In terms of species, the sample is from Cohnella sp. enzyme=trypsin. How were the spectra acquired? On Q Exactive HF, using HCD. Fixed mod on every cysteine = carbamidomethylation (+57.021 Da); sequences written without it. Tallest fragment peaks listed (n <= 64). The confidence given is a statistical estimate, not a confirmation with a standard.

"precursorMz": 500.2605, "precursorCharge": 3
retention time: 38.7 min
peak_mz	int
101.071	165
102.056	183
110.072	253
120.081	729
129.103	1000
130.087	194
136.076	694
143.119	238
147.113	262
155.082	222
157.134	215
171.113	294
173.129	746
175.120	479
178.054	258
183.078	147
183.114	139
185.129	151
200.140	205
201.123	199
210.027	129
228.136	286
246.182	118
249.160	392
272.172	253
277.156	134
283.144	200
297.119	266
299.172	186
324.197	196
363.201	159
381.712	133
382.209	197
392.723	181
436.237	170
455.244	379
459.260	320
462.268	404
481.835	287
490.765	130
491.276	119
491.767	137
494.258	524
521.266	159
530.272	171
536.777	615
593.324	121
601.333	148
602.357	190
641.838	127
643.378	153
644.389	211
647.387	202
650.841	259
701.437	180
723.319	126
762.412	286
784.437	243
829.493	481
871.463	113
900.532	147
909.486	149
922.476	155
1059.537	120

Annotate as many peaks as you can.
y1 (175.12), y3 (363.20), y4 (462.27), y6 (647.39), y6^2+ (324.20), y7 (762.41), y7^2+ (381.71), y8 (909.49), y8^2+ (455.24), y9^2+ (536.78), y10^2+ (593.32), b2-17 (183.08), b3-17 (297.12), a1 (101.07), precursor-18^3+ (494.26), int. ANI (299.17), imm F (120.08), imm Y (136.08)

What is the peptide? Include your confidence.
QANIYFDGKVTSR
Est. probability: 99%

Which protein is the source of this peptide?
Pyrimidine/purine nucleoside phosphorylase (ppnP, A0ABT6TK63, Cohnella hashimotonis), residues 12 to 24.

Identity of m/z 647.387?
The annotation at m/z 647.387 is y6, which stands for the last 6 residues (GKVTSR), charge 1+.

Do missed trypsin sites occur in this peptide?
The sequence shows 1: after K9.